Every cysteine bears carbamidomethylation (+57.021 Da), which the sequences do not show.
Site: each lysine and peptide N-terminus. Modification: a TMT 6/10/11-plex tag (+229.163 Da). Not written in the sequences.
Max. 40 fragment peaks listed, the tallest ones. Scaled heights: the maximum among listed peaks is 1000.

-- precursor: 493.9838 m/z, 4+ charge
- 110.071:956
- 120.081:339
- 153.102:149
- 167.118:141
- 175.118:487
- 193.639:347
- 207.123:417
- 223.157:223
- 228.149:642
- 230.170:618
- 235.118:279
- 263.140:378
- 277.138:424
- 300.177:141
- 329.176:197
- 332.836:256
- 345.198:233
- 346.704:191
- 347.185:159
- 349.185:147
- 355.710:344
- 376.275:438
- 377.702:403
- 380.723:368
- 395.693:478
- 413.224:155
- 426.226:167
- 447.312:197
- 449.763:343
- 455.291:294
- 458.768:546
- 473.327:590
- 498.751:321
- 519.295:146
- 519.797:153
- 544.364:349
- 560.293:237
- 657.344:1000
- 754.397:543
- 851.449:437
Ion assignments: 175.118 y1 | 413.224 y3 | 560.293 y4 | 657.344 y5 | 329.176 y5^2 | 754.397 y6 | 377.702 y6^2 | 851.449 y7 | 426.226 y7^2 | 193.639 b1^2 | 277.138 b2^2 | 455.291 b2-H3PO4 | 228.149 b2-H3PO4^2 | 395.693 b5-H3PO4^2 | 207.123 internal PH-CO | 235.118 internal PH | 110.071 imm. H | 120.081 imm. F | 230.170 intact tag
Best hit: RS(ph)PAS(ph)PHPPPFTHR (99%)
Elemental formula: C79[13C]4H128N25[15N]O26P2
Monoisotopic mass: 1971.9073 Da
Explained intensity: 59%
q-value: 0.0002
Neutral mass: 1971.906 Da
Residues the ladder does not order: P3-H7, T12-H13

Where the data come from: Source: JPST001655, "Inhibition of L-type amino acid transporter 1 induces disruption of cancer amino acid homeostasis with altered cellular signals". Species: Homo sapiens. Experimental condition: material: biliary tract cancer cells; strain: KKU-100; time: 15 min; extract: Fe(III)-IMAC phosphopeptide enrichment. The enzyme used for digestion was trypsin. Instrument = Q Exactive.